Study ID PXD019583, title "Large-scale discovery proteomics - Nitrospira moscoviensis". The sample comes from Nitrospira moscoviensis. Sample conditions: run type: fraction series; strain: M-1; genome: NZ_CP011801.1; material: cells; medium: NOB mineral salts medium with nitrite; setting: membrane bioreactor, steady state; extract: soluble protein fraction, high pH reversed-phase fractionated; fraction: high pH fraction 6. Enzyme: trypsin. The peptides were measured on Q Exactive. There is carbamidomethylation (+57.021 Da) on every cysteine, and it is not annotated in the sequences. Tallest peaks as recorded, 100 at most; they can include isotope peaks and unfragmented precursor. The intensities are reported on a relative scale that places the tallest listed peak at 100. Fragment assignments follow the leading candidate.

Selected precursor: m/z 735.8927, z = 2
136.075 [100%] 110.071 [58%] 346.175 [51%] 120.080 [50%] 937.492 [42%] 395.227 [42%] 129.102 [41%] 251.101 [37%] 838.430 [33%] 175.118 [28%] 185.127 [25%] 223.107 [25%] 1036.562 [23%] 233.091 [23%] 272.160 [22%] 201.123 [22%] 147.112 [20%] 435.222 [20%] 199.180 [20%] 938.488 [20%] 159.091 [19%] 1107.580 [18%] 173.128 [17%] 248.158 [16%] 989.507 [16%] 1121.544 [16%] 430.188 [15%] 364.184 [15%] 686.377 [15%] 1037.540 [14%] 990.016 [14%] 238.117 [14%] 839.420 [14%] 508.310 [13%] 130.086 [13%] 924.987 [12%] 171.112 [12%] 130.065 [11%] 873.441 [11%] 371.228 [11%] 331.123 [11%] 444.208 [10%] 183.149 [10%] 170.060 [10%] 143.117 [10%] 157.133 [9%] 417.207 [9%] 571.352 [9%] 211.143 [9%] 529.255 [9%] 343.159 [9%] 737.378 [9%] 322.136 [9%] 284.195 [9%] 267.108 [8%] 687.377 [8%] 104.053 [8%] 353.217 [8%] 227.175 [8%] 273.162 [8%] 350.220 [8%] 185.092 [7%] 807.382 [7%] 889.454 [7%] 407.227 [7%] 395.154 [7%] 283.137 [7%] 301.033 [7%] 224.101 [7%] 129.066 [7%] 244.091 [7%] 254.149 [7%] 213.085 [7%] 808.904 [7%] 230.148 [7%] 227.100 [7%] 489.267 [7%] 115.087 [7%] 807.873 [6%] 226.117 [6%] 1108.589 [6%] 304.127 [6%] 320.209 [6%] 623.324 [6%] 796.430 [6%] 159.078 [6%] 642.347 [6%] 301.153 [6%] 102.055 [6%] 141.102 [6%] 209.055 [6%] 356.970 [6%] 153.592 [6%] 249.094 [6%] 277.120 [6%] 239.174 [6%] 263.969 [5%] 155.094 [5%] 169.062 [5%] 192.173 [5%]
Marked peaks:
y1 +K	147.112
y2 +T	248.158
y3 +F	395.227
y4 +I	508.310
y7 +TND	838.430
y8 +V	937.492
y9 +V	1036.562
b2 +YS	251.101
b3 +L	364.184
b4 +A	435.222
y1-H2O	129.102
y1-NH3	130.086
y2-H2O	230.148
b2-H2O	233.091
b3-H2O	346.175
b4-H2O	417.207
a2	223.107
a4	407.227
int. SLA-H2O	254.149
int. SLA	272.160
int. LAV	284.195
int. TND	331.123
int. NDI	343.159
int. SLAV	371.228
int. VTND	430.188
int. TNDI	444.208
immonium F	120.080
immonium Y	136.075
int. SLA 13C	273.162
y8 13C	938.488
Candidate peptides:
  YSLAVVTNDIFTK | 0.99
Mods: none
Molecular formula: C68H107N15O21
Theoretical neutral mass: 1469.7766 Da
Precursor error: -3.9 ppm
Matched intensity: 50%
Cleavages seen: 9 of 12
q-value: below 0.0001
Taxon: Nitrospira moscoviensis
Precursor neutral mass: 1469.771 Da